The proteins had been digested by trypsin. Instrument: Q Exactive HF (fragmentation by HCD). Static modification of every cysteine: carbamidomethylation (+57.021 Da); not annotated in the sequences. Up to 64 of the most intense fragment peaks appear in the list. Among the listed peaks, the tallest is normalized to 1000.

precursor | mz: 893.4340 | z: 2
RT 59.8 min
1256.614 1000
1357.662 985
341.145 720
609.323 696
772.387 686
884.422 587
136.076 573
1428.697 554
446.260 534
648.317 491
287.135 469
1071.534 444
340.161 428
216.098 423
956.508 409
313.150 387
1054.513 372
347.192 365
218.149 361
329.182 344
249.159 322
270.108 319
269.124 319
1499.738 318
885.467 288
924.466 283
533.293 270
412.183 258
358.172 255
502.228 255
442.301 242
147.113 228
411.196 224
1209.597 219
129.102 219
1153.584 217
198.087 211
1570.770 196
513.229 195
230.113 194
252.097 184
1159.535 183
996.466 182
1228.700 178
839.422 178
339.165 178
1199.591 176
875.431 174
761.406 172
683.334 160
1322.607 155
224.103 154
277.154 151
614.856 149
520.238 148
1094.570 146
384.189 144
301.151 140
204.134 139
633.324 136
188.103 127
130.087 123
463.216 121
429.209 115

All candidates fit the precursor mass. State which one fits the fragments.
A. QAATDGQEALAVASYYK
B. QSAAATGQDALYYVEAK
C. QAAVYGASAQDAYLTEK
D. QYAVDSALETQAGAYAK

Chosen: B (QSAAATGQDALYYVEAK). Per candidate, the matched b and y ions number 1 for A, 19 for B, 2 for C and 3 for D.

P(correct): 99%
Peak annotations:
147.11,y1
218.15,y2
347.19,y3
446.26,y4
609.32,y5
772.39,y6
885.47,y7
956.51,y8
1071.53,y9
1199.59,y10
1256.61,y11
1357.66,y12
1428.70,y13
1499.74,y14
1570.77,y15
216.10,b2
287.14,b3
358.17,b4
429.21,b5
129.10,y1-H2O
130.09,y1-NH3
329.18,y3-H2O
1054.51,y9-NH3
198.09,b2-H2O
269.12,b3-H2O
270.11,b3-NH3
340.16,b4-H2O
341.15,b4-NH3
411.20,b5-H2O
412.18,b5-NH3
513.23,b6-NH3
996.47,b11-H2O
1159.54,b12-H2O
1322.61,b13-H2O
188.10,a2
884.42,p-H2O²⁺
230.11,int. SAA
249.16,int. LY-CO
277.15,int. LY
301.15,int. SAAA
463.22,int. DALY
136.08,immonium Y